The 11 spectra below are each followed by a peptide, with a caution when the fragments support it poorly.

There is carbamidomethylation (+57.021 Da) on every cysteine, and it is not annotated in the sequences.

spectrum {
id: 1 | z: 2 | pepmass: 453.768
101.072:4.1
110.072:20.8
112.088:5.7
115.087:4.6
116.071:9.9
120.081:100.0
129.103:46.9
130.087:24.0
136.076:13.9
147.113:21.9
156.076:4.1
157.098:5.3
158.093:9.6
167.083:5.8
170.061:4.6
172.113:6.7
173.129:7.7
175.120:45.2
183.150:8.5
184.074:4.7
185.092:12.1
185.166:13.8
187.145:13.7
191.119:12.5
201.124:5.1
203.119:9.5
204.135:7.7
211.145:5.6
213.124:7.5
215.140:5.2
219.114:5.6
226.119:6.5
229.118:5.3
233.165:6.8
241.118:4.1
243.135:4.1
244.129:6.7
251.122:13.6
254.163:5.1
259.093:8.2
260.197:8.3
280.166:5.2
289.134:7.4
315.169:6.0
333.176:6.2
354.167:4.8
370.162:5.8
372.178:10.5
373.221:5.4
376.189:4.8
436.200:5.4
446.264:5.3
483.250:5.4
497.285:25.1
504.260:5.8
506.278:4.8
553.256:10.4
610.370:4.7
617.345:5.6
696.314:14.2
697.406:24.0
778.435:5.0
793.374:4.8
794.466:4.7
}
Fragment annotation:
147.113 → y1
260.197 → y2
778.435 → y6
129.103 → y1-H2O
130.087 → y1-NH3
241.118 → b2-NH3
370.162 → b3-NH3
483.250 → b4-NH3
315.169 → b5-H2O²⁺
354.167 → int. ED[Methyl]L-H2O
372.178 → int. ED[Methyl]L
120.081 → imm(F)
Rank 1: KED[Methyl]LFIK, 0.35; alternatively KE[Methyl]DLFIK, 0.10
Positional isomers that this scan does not fully resolve.
Observed mass: 905.521 Da

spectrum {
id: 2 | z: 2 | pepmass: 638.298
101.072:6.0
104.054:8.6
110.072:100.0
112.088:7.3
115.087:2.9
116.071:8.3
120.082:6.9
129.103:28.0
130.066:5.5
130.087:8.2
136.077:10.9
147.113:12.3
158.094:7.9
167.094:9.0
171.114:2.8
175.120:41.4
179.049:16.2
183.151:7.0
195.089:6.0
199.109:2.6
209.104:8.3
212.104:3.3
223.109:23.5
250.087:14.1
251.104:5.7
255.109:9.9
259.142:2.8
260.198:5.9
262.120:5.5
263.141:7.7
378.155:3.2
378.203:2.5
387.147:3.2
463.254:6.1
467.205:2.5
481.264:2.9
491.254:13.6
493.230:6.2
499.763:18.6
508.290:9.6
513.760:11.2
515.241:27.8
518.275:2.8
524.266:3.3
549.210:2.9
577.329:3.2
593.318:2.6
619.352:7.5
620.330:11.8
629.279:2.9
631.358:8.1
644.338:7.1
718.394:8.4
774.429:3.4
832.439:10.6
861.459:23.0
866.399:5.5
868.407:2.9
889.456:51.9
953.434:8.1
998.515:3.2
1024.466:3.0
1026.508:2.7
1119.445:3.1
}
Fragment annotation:
179.049 → y1
250.087 → y2
387.147 → y3
518.275 → b4
631.358 → b5
718.394 → b6
832.439 → b7
889.456 → b8
1026.508 → b9
513.760 → b9²⁺
255.109 → b2-NH3
861.459 → a8
998.515 → a9
110.072 → imm(H)
112.088 → imm(R-NH3)
120.082 → imm(F)
Rank 1: DRFVLSNGHAC, 0.99
Share of listed intensity explained: 42%
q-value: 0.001
Protein's organism: Neurospora crassa
Observed mass: 1274.581 Da
Termini: one end was not made by the enzyme

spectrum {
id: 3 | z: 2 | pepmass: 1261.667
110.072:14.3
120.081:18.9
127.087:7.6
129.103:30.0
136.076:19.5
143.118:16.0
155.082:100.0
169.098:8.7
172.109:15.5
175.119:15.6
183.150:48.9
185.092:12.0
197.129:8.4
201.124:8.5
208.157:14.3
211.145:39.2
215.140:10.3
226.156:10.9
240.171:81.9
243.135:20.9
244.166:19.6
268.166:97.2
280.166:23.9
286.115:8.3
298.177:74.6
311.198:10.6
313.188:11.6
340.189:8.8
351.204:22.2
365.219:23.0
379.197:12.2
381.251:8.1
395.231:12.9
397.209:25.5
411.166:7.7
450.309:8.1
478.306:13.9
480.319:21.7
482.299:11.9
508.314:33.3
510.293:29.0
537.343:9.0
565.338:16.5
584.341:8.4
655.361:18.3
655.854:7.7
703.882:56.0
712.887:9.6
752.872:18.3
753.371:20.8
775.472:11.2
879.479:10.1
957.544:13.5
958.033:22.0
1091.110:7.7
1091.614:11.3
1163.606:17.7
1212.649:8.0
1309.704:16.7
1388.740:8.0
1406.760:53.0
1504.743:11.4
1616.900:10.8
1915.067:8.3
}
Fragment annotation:
244.166 → y2
411.166 → y3
1504.743 → y14
752.872 → y14²⁺
243.135 → b2
340.189 → b3
397.209 → b4
510.293 → b5
129.103 → y1-H2O
226.156 → y2-H2O
313.188 → y3-H3PO4
584.341 → y6-H3PO4
879.479 → y9-H3PO4
1212.649 → y12-H3PO4
1309.704 → y13-H3PO4
655.361 → y13-H3PO4²⁺
1406.760 → y14-H3PO4
703.882 → y14-H3PO4²⁺
1616.900 → y16-H3PO4
957.544 → y19-H3PO4²⁺
1091.110 → y22-H3PO4²⁺
379.197 → b4-H2O
215.140 → a2
482.299 → a5
268.166 → int. PGI
280.166 → int. PIS-H2O
298.177 → int. PIS
365.219 → int. PGIP
381.251 → int. GIPI
395.231 → int. PISP
478.306 → int. PGIPI
508.314 → int. PISPL
565.338 → int. PGIPIS
110.072 → imm(H)
753.371 → y14²⁺ isotope
1091.614 → y22-H3PO4²⁺ isotope
Rank 1: LEPGIPISPLPPPVHSHASALS[Phospho]PK at M+1, 0.95
Share of listed intensity explained: 57%
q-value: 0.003
Protein's organism: Neurospora crassa
Observed mass: 2521.319 Da (M+1 peak)

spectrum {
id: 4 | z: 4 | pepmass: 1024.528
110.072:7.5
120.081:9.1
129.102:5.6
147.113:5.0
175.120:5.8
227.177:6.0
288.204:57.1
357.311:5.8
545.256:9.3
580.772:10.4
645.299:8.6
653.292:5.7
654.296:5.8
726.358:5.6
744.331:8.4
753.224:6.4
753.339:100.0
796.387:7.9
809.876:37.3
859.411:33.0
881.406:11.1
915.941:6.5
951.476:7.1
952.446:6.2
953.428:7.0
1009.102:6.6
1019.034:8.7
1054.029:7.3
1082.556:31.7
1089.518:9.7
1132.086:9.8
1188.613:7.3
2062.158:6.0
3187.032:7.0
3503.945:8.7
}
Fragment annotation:
175.120 → y1
288.204 → y2
1054.029 → y20²⁺
1082.556 → y21²⁺
1132.086 → y22²⁺
1188.613 → y23²⁺
653.292 → b5
881.406 → b7
952.446 → b8
1089.518 → b9
545.256 → b9²⁺
580.772 → b10²⁺
645.299 → b11²⁺
753.339 → b13²⁺
809.876 → b14²⁺
859.411 → b15²⁺
915.941 → b16²⁺
744.331 → b13-H2O²⁺
110.072 → imm(H)
120.081 → imm(F)
654.296 → b5 isotope
Rank 1: RYFADLDAHAETDIVIVGAGSCGLSAAYVLSTLRPDLR at M+2, 0.90
Share of listed intensity explained: 81%
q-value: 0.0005
Protein's organism: Neurospora crassa
Observed mass: 4094.083 Da (M+2 peak)

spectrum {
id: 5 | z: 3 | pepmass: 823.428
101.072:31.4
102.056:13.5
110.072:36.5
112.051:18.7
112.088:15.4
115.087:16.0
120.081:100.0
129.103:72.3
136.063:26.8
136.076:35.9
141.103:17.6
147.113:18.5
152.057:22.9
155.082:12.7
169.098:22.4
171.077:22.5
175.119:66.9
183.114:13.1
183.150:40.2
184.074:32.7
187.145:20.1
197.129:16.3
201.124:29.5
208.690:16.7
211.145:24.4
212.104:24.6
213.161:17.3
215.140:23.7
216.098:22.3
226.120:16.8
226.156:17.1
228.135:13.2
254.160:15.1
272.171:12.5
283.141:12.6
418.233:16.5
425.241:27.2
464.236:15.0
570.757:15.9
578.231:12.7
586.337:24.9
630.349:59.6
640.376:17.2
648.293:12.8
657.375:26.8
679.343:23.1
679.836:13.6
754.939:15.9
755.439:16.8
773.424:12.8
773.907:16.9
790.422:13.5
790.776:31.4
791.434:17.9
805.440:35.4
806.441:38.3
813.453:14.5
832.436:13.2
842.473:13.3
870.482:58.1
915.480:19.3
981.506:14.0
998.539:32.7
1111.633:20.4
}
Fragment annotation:
175.119 → y1
418.233 → y4
586.337 → y6
657.375 → y7
813.453 → y9
870.482 → y10
998.539 → y11
1111.633 → y12
679.343 → b12²⁺
981.506 → y11-NH3
630.349 → b12-H3PO4²⁺
102.056 → a1
790.776 → p-H3PO4³⁺
226.120 → int. GAP
228.135 → int. VGA
425.241 → int. PLVD
101.072 → imm(Q)
112.088 → imm(R-NH3)
Rank 1: ERRPS[Phospho]VGAPLVDIQGGVAPAGVSR, 0.90
Share of listed intensity explained: 32%
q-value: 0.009
Protein's organism: Neurospora crassa
Observed mass: 2467.262 Da

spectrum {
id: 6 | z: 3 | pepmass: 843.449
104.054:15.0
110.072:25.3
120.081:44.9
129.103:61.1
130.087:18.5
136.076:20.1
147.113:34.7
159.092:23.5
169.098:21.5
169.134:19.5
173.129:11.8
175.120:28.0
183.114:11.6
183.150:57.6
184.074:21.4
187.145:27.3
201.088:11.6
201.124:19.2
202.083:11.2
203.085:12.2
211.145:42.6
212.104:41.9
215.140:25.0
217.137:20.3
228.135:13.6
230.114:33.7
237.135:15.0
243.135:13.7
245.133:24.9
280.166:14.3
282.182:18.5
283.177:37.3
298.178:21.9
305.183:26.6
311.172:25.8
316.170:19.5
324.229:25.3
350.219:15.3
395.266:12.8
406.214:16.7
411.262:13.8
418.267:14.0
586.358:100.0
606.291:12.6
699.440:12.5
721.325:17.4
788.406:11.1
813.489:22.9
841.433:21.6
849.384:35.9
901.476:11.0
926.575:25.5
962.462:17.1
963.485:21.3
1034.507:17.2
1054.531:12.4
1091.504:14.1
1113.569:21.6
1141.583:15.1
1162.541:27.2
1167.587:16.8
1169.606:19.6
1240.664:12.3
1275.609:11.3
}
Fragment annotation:
147.113 → y1
305.183 → y3
418.267 → y4
586.358 → y6
699.440 → y7
813.489 → y8
926.575 → y9
230.114 → b3
1169.606 → b13
129.103 → y1-H2O
130.087 → y1-NH3
201.124 → y2-NH3
212.104 → b3-H2O
311.172 → b4-H2O
228.135 → int. AGV
280.166 → int. TVP-H2O
282.182 → int. IPA
298.178 → int. TVP
395.266 → int. IPAL
104.054 → imm(M)
120.081 → imm(F)
Rank 1: AGTVPSRFPAGAGVN[Deamidated]SMLNIPALSAK at M+1, 0.80; alternatively AGTVPSRFPAGAGVNSMLNIPALSAK at M+2, 0.10
A deamidated peptide is hard to tell from a heavier isotope of the unmodified one.
Protein's organism: Neurospora crassa
Observed mass: 2527.325 Da (M+1 peak)

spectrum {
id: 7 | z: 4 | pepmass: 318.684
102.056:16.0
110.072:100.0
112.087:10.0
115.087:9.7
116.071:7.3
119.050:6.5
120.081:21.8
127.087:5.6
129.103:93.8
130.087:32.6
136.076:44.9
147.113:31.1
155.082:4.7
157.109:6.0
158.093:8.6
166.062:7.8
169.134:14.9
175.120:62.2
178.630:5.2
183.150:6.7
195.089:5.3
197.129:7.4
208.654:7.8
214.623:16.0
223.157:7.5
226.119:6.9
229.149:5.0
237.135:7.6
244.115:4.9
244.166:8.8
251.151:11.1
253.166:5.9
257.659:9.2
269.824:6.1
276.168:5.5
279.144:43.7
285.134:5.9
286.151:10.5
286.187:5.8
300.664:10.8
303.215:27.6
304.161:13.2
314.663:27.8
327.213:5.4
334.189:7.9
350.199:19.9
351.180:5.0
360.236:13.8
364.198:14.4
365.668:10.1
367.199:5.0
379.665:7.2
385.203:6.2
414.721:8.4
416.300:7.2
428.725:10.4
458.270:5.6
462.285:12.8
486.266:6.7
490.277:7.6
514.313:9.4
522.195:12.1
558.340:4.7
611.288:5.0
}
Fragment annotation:
147.113 → y1
303.215 → y2
416.300 → y3
208.654 → y3²⁺
300.664 → b5²⁺
428.725 → b8²⁺
129.103 → y1-H2O
130.087 → y1-NH3
286.187 → y2-NH3
112.087 → imm(R-NH3)
Rank 1: TRAE[Methyl]QAANLRK, 0.35; alternatively TR[Methyl]AEQAANLRK, 0.25; alternatively EQINRGASLKR, 0.10
Observed mass: 1270.707 Da

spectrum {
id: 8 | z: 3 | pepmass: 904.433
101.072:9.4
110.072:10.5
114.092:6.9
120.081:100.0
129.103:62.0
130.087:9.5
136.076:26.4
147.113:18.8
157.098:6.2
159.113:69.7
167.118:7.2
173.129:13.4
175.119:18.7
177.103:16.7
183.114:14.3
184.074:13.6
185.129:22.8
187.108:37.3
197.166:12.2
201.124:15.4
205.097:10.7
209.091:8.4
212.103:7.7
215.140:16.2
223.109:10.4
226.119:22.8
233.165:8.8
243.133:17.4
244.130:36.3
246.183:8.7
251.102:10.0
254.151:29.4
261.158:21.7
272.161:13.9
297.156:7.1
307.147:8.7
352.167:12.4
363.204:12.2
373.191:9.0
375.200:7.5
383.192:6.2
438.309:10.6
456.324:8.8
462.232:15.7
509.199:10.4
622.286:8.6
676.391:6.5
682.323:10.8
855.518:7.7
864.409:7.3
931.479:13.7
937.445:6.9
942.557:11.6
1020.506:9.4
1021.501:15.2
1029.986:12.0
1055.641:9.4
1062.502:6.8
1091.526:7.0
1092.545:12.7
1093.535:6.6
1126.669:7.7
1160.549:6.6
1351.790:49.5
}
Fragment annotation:
147.113 → y1
261.158 → y2
375.200 → y3
462.232 → y4
682.323 → y6
937.445 → y16²⁺
1160.549 → y20²⁺
187.108 → b2
244.130 → b3
129.103 → y1-H2O
130.087 → y1-NH3
223.109 → y4-NH3²⁺
226.119 → b3-H2O
373.191 → b4-H2O
159.113 → a2
352.167 → int. GFF
120.081 → imm(F)
136.076 → imm(Y)
Rank 1: SVGFFLGEFN[Deamidated]YGRPVEVEGYSNNK at M+1, 0.75; alternatively SVGFFLGEFNYGRPVEVEGYSNNK at M+2, 0.15
A deamidated peptide is hard to tell from a heavier isotope of the unmodified one.
Protein's organism: Neurospora crassa
Observed mass: 2710.277 Da (M+1 peak)

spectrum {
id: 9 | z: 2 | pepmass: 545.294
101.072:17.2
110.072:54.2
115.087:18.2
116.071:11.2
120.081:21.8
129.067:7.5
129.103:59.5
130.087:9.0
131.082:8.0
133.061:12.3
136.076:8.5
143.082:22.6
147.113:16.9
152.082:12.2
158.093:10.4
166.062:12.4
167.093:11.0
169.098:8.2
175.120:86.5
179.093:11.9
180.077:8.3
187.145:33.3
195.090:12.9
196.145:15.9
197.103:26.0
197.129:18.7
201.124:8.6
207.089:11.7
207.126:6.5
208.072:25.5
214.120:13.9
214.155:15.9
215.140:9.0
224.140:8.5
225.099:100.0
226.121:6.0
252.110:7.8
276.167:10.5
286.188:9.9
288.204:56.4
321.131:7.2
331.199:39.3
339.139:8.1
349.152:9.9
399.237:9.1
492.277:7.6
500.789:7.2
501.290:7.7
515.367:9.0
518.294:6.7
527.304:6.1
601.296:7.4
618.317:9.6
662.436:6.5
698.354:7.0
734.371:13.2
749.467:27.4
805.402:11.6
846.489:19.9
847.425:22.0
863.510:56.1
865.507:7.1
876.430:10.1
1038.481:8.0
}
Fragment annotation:
175.120 → y1
288.204 → y2
618.317 → y5
847.425 → y7
158.093 → y1-NH3
601.296 → y5-NH3
224.140 → b2-H2O
101.072 → a1
214.155 → a2
Rank 1: QLTQQSDLR at M+1, 0.98
Share of listed intensity explained: 20%
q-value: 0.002
Protein's organism: Neurospora crassa
Observed mass: 1088.573 Da (M+1 peak)

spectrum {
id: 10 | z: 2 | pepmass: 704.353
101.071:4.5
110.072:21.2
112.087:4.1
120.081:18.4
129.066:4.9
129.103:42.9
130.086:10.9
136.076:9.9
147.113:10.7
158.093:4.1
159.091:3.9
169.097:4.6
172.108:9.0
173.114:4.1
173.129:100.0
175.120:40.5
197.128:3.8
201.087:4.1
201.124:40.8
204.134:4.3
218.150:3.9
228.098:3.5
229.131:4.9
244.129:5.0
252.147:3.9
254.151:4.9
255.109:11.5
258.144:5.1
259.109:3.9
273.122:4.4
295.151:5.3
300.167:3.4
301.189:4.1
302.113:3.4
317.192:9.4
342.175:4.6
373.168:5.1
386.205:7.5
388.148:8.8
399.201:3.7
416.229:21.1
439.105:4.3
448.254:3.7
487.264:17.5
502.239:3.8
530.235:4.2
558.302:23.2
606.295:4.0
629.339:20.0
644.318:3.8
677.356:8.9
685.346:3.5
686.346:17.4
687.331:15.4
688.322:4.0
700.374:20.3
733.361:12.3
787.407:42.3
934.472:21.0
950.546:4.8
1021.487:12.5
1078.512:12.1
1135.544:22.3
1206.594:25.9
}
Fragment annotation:
175.120 → y1
416.229 → y4
487.264 → y5
558.302 → y6
629.339 → y7
700.374 → y8
787.407 → y9
934.472 → y10
1135.544 → y13
1206.594 → y14
201.124 → b2
386.205 → b5
158.093 → y1-NH3
342.175 → y3-NH3
399.201 → y4-NH3
254.151 → b3-H2O
173.129 → a2
101.071 → int. AG-CO
129.066 → int. AG
273.122 → int. AGGS
112.087 → imm(R-NH3)
120.081 → imm(F)
Rank 1: SIAGGSFSAAAAGPSR at M+1, 0.99
Share of listed intensity explained: 58%
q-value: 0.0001
Protein's organism: Neurospora crassa
Observed mass: 1406.691 Da (M+1 peak)

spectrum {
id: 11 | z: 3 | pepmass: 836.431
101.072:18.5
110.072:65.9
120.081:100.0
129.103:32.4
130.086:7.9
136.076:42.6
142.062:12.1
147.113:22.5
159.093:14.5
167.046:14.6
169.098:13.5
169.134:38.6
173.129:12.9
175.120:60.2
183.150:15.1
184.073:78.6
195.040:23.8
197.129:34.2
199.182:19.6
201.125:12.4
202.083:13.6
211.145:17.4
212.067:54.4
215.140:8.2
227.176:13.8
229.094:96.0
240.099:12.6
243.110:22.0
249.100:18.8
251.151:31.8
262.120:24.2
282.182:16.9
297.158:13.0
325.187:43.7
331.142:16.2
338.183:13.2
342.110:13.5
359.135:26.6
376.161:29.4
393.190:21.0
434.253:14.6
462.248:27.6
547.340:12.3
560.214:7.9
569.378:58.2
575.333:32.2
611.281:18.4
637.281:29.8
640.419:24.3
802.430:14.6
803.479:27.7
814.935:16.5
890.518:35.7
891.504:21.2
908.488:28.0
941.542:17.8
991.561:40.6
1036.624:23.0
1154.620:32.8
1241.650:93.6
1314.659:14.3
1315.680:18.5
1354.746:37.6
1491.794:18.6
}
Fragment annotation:
175.120 → y1
569.378 → y5
640.419 → y6
803.479 → y7
890.518 → y8
991.561 → y9
1154.620 → y10
1241.650 → y11
1354.746 → y12
1491.794 → y13
908.488 → y16²⁺
229.094 → b2
376.161 → b3
212.067 → b2-NH3
359.135 → b3-NH3
560.214 → b5-H2O
169.098 → int. AP
169.134 → int. PV-CO
173.129 → int. SL-CO
183.150 → int. LP-CO
197.129 → int. PV
201.125 → int. SL
211.145 → int. LP
251.151 → int. HL
262.120 → int. NF
282.182 → int. APL
325.187 → int. PVQ
338.183 → int. HLS
462.248 → int. PVQH
575.333 → int. PVQHL
101.072 → imm(Q)
110.072 → imm(H)
120.081 → imm(F)
136.076 → imm(Y)
Rank 1: NNFN[Deamidated]SLPVQHLSYTSYAPLALR at M+1, 0.60; alternatively NNFNSLPVQHLSYTSYAPLALR at M+2, 0.30
A deamidated peptide is hard to tell from a heavier isotope of the unmodified one.
Protein's organism: Neurospora crassa
Observed mass: 2506.271 Da (M+1 peak)

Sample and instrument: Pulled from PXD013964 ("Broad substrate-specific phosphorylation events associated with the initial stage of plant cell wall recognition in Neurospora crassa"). Organism of origin: Neurospora crassa. Digestion: trypsin. Instrument of acquisition: Q Exactive.